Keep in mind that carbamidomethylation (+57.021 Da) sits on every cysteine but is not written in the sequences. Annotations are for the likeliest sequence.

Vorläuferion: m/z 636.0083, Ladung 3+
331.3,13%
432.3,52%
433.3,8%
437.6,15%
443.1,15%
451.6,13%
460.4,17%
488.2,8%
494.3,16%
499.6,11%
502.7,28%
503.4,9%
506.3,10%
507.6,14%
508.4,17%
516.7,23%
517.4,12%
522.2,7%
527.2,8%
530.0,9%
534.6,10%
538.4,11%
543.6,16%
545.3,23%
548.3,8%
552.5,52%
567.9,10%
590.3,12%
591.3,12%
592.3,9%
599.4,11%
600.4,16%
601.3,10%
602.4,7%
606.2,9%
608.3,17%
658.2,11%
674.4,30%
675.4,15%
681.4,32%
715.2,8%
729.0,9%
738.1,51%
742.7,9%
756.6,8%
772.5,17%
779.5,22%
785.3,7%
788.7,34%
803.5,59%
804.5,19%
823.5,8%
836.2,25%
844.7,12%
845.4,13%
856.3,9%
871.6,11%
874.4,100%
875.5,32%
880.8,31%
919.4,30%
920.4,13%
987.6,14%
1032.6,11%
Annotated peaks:
mz,ion
331.3,y3
432.3,y4
545.3,y5
674.4,y6
803.5,y7
874.4,y8
987.6,y9
494.3,y9++
567.9,y10++
772.5,b6
919.4,b7
460.4,b7++
1032.6,b8
516.7,b8++
552.5,b9++
738.1,b12++
788.7,b13++
845.4,b14++
880.8,b15++
785.3,y7-H2O
527.2,b4-H2O
729.0,b12-H2O++
871.6,b15-H2O++
681.4,b11++ or y12++
433.3,y4 isotope
675.4,y6 isotope
804.5,y7 isotope
875.5,y8 isotope
920.4,b7 isotope
Candidate peptides:
  MREQLNFLAEELTIAK (99%)
Modifications: none | Chemical formula: C84H140N22O26S | Precursor mass error: +0.0 ppm | Explained intensity: 64% | Cleavages seen: 10 of 15 | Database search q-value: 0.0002 | From protein: Sterol 14-alpha demethylase (CYP51, Q7Z1V1) | Species: Trypanosoma cruzi | Observed mass: 1905.003 Da | Residues whose order the peaks leave open: M1-N6

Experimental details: Derived from Trypanosoma cruzi Dm28c. Sample details: strain: Dm28c; genotype: wild type. Digestion protease: trypsin. Instrument | LTQ Orbitrap XL ETD. Fragment tolerance: 0.5 m/z.